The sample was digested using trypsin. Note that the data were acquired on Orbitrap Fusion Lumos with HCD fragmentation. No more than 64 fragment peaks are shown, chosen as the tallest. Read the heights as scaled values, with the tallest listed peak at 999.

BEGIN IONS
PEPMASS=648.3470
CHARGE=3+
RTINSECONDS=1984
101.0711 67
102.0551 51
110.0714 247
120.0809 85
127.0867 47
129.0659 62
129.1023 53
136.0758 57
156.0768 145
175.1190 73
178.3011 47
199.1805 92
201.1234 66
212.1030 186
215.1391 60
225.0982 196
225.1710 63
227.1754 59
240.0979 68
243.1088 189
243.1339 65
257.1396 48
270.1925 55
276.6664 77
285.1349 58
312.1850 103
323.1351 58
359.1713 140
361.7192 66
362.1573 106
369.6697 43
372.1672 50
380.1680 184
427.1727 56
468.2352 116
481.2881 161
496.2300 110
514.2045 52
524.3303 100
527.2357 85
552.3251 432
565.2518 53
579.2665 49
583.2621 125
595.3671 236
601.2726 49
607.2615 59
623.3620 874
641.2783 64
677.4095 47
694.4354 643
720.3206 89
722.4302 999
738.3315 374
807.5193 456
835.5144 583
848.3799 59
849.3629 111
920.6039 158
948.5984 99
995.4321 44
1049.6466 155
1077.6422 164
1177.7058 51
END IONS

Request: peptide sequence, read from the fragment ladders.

Precursor record: m/z 648.3470 | charge 3+ | neutral mass 1942.019 Da.

y series, reading in from the C-terminus, initial value water plus a proton (19.018):
y1 156.0768: +137.0590 = H
y2 243.1088: +87.0320 = S
y3 380.1680: +137.0592 = H
y4 527.2357: +147.0677 = F
y5 641.2783: +114.0426 = N
y6 738.3315: +97.0532 = P
y8 995.4321: +257.1006 = perhaps A + W, or E + Q (order unknown)
From the end of the y ladder to the whole peptide (MH+): 947.59 = residues left unassigned

b-ion ladder, read starting at the N-terminus, from a single proton (1.007):
b2 270.1925: +269.1852 = perhaps L/I + R (order unknown)
b4 481.2881: +211.0956 = perhaps N + P (order unknown)
b5 552.3251: +71.0370 = A
b6 623.3620: +71.0369 = A
b7 722.4302: +99.0682 = V
b8 835.5144: +113.0842 = L/I
b9 948.5984: +113.0840 = L/I
b10 1077.6422: +129.0438 = E

Given the precursor mass, the b ion at 1077.6422 and the y ion at 738.3315 break bonds that are 128.06 apart: Q

Partial sequence: {269.1852}{211.0956}AAVLLEQPNFHSH. L = Leu or Ile.

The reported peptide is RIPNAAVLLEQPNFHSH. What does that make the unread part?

RI accounts for the 269.1852 gap (calc. 269.185).
PN accounts for the 211.0956 gap (calc. 211.096).
Whole peptide: calculated 1942.017 Da, measured 1942.019.

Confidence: 99%
What each peak is:
  101.0711 immonium Q
  102.0551 immonium E
  110.0714 immonium H
  120.0809 immonium F
  127.0867 b_2-17^2
  156.0768 y_1
  175.1190 b_3-18^2
  199.1805 int. LL-28
  212.1030 int. PN
  215.1391 int. LE-28
  225.0982 y_2-18
  227.1754 int. LL
  243.1088 y_2
  243.1339 int. LE
  257.1396 int. FH-28
  270.1925 b_2
  276.6664 b_5^2
  285.1349 int. FH
  312.1850 b_6^2
  359.1713 int. PNF
  361.7192 b_7^2
  362.1573 y_3-18
  369.6697 y_6^2
  372.1672 int. FHS
  380.1680 y_3
  481.2881 b_4
  496.2300 int. PNFH
  524.3303 a_5
  527.2357 y_4
  552.3251 b_5
  583.2621 int. PNFHS
  595.3671 a_6
  623.3620 b_6
  641.2783 y_5
  694.4354 a_7
  720.3206 y_6-18
  722.4302 b_7
  738.3315 y_6
  807.5193 a_8
  835.5144 b_8
  848.3799 y_7-18
  849.3629 y_7-17
  920.6039 a_9
  948.5984 b_9
  995.4321 y_8
  1049.6466 a_10
  1077.6422 b_10